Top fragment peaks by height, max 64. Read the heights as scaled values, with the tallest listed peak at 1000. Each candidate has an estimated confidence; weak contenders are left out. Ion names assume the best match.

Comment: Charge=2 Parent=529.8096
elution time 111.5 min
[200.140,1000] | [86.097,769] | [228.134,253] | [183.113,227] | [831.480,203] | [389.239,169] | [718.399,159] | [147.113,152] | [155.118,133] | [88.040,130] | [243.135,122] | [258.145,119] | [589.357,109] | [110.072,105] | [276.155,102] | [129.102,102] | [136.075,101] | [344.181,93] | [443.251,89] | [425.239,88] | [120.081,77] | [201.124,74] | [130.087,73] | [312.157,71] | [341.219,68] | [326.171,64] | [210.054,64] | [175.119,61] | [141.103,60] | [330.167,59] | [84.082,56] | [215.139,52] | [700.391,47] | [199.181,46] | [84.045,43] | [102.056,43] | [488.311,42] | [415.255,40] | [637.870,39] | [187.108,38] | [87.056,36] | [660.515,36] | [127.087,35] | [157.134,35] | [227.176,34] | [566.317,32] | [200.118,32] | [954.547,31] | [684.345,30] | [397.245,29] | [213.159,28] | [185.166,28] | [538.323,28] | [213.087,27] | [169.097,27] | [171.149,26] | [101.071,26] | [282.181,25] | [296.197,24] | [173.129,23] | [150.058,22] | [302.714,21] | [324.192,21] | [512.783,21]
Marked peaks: {"y1 +K": 147.113, "y2 +E": 276.155, "y3 +I": 389.239, "y4 +V": 488.311, "y5 +T": 589.357, "y6 +E": 718.399, "y7 +L": 831.480, "b2 +NL": 228.134, "b3 +L": 341.219, "y1-H2O": 129.102, "y1-NH3": 130.087, "y2-H2O": 258.145, "y6-H2O": 700.391, "b3-NH3": 324.192, "a1": 87.056, "a2": 200.140, "int. TV-CO": 173.129, "int. TV-H2O": 183.113, "int. VI-CO": 185.166, "int. LL-CO": 199.181, "int. TV": 201.124, "int. VI": 213.159, "int. LE-CO": 215.139, "int. LL": 227.176, "int. LE": 243.135, "int. ETV-H2O": 312.157, "int. LET-H2O": 326.171, "int. ETV": 330.167, "int. LET": 344.181, "int. LETV": 443.251, "imm. E-H2O": 84.045, "imm. K-NH3": 84.082, "imm. L/I": 86.097, "imm. E": 102.056}
Best candidate: NLLETVIEK
Confidence in the match: confident, 99%
Runners-up: none close
Modified residues: none
Formula: C47H83N11O16
Calculated mass: 1057.6019 Da
Cleavages seen: 7 of 8
Source protein: Large ribosomal subunit protein uL3m (mrps-18C, P49404)
Protein positions: 65-73
Species: Caenorhabditis elegans
Stretches of unproven order: N1-L2

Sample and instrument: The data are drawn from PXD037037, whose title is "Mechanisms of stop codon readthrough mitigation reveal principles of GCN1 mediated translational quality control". Species listed for the study: Caenorhabditis elegans and Homo sapiens. Digestion: trypsin. Measured on Q Exactive HF (HCD).